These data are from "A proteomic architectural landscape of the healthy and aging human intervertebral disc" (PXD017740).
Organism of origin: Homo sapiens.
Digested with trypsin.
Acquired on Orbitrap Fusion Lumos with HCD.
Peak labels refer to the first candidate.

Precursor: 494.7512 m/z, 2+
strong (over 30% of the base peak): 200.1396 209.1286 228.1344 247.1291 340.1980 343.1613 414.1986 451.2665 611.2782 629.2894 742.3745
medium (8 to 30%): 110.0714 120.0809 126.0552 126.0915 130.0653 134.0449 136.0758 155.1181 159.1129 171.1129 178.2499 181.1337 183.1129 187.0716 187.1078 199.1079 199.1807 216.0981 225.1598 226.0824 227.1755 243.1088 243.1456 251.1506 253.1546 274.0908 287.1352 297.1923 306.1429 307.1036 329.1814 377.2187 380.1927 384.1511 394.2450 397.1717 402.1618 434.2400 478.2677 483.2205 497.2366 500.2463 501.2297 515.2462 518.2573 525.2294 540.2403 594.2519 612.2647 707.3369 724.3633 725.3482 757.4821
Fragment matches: 134.0449 y1 | 187.0716 int. DA | 199.1807 int. LL-CO | 200.1396 a2 | 216.0981 int. SQ | 227.1755 int. LL | 228.1344 b2 | 247.1291 y2 | 287.1352 int. ASQ | 329.1814 int. SQL | 343.1613 b3 | 397.1717 b4-NH3 | 402.1618 int. DASQ | 414.1986 b4 | 483.2205 b5-H2O | 501.2297 b5 | 611.2782 b6-H2O | 612.2647 b6-NH3 | 629.2894 b6 | 724.3633 b7-H2O | 725.3482 b7-NH3 | 742.3745 b7
Best hit: NIDASQLLD, 99%
Modifications: none
Error: +0.6 ppm
Bond coverage: 7 of 8
Protein match: Collagen alpha-1(V) chain (COL5A1, P20908)
Precursor neutral mass: 987.488 Da
Termini: one end was not made by the enzyme
Residues the ladder does not order: N1-I2